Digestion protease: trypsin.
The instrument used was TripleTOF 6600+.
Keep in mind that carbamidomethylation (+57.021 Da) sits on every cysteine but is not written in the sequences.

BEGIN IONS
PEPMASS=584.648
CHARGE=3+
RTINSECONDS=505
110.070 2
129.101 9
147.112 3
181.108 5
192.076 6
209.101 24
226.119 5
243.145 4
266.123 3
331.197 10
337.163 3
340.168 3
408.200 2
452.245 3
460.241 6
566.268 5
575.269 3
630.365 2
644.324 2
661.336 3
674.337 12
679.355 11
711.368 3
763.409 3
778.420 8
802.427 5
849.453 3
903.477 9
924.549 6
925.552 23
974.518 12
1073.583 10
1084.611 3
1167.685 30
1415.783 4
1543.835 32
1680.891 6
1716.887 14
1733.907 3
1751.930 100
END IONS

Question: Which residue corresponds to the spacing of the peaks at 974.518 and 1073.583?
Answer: Spacing 99.065 -> valine (V), residue mass 99.068.

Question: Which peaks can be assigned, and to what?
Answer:
m/z 147.112: y1
m/z 331.197: y3
m/z 460.241: y4
m/z 575.269: y5
m/z 674.337: y6
m/z 802.427: y7
m/z 903.477: y8
m/z 452.245: y8 2+
m/z 974.518: y9
m/z 1073.583: y10
m/z 1415.783: y14
m/z 1543.835: y16
m/z 1680.891: y17
m/z 209.101: b2
m/z 266.123: b3
m/z 337.163: b4
m/z 408.200: b5
m/z 566.268: b7
m/z 679.355: b8
m/z 778.420: b9
m/z 849.453: b10
m/z 711.368: b15 2+
m/z 129.101: y1-H2O
m/z 763.409: y16-H2O 2+
m/z 661.336: b8-H2O
m/z 181.108: a2
m/z 1751.930: precursor
m/z 110.070: immonium H

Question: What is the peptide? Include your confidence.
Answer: AHGAAGTIVATKVDEPSK
Assignment confidence: very strong, 99%

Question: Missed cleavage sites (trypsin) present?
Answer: After K12; 1 in total.

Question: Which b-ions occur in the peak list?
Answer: b2, b3, b4, b5, b7, b8, b9, b10 and b15.